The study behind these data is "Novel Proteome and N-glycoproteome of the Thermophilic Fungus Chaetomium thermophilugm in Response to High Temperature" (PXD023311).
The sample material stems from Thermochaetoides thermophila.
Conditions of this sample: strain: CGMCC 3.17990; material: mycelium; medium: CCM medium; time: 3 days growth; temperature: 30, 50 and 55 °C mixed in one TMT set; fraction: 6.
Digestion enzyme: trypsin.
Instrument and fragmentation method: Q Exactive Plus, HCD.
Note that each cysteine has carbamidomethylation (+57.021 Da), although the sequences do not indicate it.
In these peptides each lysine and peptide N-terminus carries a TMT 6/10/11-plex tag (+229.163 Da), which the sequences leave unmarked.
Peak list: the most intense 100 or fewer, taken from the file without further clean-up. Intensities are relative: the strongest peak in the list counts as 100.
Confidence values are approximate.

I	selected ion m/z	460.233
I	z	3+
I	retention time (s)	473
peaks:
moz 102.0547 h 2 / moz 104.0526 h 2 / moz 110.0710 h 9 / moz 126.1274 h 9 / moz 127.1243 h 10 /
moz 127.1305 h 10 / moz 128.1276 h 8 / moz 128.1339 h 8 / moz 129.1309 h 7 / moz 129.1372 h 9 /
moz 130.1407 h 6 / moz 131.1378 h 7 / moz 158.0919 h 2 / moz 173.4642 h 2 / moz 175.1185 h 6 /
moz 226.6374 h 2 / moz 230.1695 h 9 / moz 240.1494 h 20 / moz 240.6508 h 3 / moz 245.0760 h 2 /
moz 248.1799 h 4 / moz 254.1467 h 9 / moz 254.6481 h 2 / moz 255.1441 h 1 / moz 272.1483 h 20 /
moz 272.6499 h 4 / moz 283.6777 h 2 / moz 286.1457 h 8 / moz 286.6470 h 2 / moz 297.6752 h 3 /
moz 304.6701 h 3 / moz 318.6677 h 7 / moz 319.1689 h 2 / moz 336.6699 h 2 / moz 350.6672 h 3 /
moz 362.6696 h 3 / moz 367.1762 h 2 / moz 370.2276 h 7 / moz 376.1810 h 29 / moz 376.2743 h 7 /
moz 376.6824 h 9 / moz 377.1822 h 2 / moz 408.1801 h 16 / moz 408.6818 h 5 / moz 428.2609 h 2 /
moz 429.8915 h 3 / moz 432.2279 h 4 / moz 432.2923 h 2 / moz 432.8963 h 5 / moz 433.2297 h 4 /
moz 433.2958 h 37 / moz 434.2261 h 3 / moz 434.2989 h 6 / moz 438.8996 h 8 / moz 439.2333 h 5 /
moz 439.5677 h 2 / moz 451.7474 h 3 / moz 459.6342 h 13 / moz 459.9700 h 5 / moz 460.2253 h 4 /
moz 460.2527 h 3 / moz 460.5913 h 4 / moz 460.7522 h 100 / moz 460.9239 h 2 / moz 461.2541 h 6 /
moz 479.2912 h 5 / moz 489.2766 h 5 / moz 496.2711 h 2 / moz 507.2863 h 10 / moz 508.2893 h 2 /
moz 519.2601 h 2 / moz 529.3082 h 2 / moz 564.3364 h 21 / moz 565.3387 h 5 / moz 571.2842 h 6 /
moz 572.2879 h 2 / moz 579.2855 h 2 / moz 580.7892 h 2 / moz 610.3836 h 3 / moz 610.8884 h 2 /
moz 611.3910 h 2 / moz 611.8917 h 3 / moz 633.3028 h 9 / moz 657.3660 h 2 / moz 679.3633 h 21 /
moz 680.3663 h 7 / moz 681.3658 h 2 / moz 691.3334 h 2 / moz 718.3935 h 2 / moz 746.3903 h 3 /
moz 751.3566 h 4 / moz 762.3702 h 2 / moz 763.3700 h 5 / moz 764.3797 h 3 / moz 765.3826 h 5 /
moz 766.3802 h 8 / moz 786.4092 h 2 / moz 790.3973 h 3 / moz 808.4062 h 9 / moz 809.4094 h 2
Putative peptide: M[+15.9949]GHEDMGK
Conf.: 99%
PTMs: oxidation on M1
Formula: C51[13C]8H97N13[15N]2O18S2
Calculated mass: 1377.6787 Da
Matched intensity: 44%
Cleavages seen: 6 of 7
Protein match: COP9 signalosome complex subunit 1 (CTHT_0024380, G0S5D1)
Location: 131-138
Assignments: y2 (433.2958), y4 (679.3633), y3 (564.3364), b5 2+ (408.1801), reporter ion (127.1305), b3-CH4SO (507.2863), reporter ion (127.1243), reporter ion (129.1372), immonium H (110.0710), reporter ion (126.1274), whole tag (230.1695), y5 (808.4062), reporter ion (128.1339), b3 2+ (286.1457), reporter ion (128.1276), precursor-CH4SO 3+ (438.8996), reporter ion (129.1309), y1 (376.2743), reporter ion (131.1378), y4 iso1 (680.3663), b2-CH4SO (370.2276), reporter ion (130.1407), y2 iso1 (434.2989), b3 (571.2842), b5 2+ iso1 (408.6818), y3 iso1 (565.3387), precursor-CH4SO 3+ iso1 (439.2333), b5-CH4SO (751.3566), b4 2+ (350.6672), b2 (434.2261), y5-H2O (790.3973), y5 iso1 (809.4094), b3-CH4SO iso1 (508.2893), precursor-CH4SO 3+ iso2 (439.5677), immonium M (104.0526), immonium E (102.0547), b3 2+ iso1 (286.6470), b3 iso1 (572.2879), y4 iso2 (681.3658)